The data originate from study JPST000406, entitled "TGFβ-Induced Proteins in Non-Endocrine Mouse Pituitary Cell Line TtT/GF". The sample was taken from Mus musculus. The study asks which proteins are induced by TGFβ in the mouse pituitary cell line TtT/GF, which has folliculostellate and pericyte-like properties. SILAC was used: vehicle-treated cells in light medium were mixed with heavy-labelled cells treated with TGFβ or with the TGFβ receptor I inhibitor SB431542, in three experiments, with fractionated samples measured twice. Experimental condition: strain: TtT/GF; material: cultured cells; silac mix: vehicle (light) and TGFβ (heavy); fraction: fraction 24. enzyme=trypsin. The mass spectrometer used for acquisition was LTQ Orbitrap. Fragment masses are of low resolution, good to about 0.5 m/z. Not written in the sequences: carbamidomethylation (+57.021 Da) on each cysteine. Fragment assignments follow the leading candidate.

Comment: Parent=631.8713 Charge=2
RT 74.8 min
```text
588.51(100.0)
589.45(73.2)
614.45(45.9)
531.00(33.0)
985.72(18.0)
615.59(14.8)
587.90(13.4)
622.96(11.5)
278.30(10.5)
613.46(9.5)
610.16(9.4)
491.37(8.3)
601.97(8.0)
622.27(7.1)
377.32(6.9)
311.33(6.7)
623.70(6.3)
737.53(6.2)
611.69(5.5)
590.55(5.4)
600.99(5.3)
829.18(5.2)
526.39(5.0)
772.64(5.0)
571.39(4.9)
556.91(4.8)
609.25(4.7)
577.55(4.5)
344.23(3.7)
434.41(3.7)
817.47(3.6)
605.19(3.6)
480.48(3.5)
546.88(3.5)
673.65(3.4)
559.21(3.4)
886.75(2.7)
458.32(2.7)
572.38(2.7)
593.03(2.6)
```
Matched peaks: y2 (278.30), y3 (377.32), y4 (434.41), y5 (491.37), y7 (737.53), y10++ (531.00), b5 (526.39), b7 (772.64), b10 (985.72), parent-H2O++ (622.96)
Call: AMPLIFVGGVPR[+6.0201]
Probability: 99%
PTMs: a heavy SILAC label on R12; Elemental formula: C53[13C]6H97N15O13S; Explained intensity: 23%; Bond coverage: 6 of 11; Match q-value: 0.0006; Protein's organism: Mus musculus; Observed mass: 1261.728 Da